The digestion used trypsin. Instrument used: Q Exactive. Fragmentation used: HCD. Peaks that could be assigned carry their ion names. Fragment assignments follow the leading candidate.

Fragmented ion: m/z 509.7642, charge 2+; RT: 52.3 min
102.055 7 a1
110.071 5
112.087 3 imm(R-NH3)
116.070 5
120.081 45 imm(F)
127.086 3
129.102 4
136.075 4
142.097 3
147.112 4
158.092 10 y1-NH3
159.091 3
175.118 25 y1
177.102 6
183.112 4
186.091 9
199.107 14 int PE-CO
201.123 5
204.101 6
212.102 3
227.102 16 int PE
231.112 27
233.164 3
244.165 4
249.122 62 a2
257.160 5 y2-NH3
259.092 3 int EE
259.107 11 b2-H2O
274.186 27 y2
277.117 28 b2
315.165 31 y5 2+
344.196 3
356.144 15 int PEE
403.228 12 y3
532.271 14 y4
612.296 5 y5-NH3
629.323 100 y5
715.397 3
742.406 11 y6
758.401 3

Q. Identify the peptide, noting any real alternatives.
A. EFIPEEVR
Confidence: 99%
Also possible: nothing close

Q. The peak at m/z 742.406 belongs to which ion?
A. m/z: 742.406 | Ion: y6 | Description: the last 6 residues (IPEEVR), charge 1+

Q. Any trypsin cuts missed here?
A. Count: 0.